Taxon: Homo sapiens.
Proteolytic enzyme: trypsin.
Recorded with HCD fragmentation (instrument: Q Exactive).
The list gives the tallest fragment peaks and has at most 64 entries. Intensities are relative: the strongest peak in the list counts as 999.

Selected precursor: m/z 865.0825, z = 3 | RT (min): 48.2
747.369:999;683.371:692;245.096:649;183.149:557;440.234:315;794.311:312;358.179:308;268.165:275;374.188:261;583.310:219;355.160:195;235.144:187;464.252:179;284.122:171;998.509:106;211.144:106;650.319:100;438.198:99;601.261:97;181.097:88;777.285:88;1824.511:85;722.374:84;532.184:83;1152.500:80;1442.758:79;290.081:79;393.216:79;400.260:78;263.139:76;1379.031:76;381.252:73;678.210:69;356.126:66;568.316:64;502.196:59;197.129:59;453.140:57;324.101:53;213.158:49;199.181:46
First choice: VYC(+57.02)ENQPM(+15.99)LPIGLSDIPGEAM(+15.99)VK
Assignment confidence: 90%
Not ruled out: nothing close
Modified residues: carbamidomethylation on C3, oxidation on M8 and oxidation on M21
Observed mass: 2592.226 Da
Residues the ladder does not order: V1-Y2, C3-Q6, P7-L9, P10-I16, G18-E19, M21-K23
Assignments:
y3 393.22
y4 464.25
y6 650.32
y7 747.37
y7++ 374.19
y14 1442.76
b2 263.14
b6 794.31
y7-CH4SO 683.37
y10-CH4SO 998.51
b6-NH3 777.29
a2 235.14
internal PIG 268.17
internal PGE 284.12
internal PGEA 355.16
internal PM(+15.99)L 358.18
internal LPIG 381.25
internal YC(+57.02)E 453.14
internal PGEAM(+15.99) 502.20
internal C(+57.02)ENQ 532.18
internal PM(+15.99)LPI 568.32
internal PIGLSD 583.31
internal PGEAM(+15.99)V 601.26